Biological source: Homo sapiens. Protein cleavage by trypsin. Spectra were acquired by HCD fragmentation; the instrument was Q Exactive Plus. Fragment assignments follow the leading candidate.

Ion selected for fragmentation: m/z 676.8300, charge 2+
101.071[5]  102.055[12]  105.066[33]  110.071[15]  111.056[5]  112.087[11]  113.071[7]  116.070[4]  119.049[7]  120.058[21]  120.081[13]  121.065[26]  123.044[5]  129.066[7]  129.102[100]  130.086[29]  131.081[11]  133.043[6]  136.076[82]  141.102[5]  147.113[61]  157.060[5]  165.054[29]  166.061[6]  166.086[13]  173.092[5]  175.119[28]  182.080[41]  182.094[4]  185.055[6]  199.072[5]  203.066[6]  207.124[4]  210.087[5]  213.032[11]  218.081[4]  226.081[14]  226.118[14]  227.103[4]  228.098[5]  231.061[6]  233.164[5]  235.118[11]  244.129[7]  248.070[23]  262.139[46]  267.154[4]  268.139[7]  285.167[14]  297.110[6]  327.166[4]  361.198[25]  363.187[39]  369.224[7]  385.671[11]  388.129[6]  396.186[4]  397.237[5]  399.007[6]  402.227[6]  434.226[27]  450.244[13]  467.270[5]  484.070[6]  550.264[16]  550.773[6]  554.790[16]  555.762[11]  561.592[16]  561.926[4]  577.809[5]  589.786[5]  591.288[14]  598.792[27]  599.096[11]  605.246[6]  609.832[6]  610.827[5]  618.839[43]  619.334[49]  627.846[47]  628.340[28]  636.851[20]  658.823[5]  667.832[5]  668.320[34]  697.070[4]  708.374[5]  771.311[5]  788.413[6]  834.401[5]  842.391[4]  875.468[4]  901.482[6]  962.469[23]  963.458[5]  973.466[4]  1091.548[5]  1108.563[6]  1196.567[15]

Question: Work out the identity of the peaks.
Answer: 101.071 -> a1; 112.087 -> imm(R-NH3); 129.102 -> y1-H2O; 130.086 -> y1-NH3; 147.113 -> y1; 244.129 -> y2-H2O; 262.139 -> y2; 267.154 -> b2-H2O; 268.139 -> b2-NH3; 285.167 -> b2; 363.187 -> y3; 434.226 -> y4; 467.270 -> b4-H3PO4; 554.790 -> b11-H3PO4 2+; 605.246 -> b5-NH3; 627.846 -> prec-H3PO4 2+; 667.832 -> prec-H2O 2+; 668.320 -> prec-NH3 2+; 708.374 -> b7-H3PO4; 788.413 -> y8; 1108.563 -> b11-H3PO4

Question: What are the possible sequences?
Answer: QRS[Phospho]LGPSLATDK [0.98]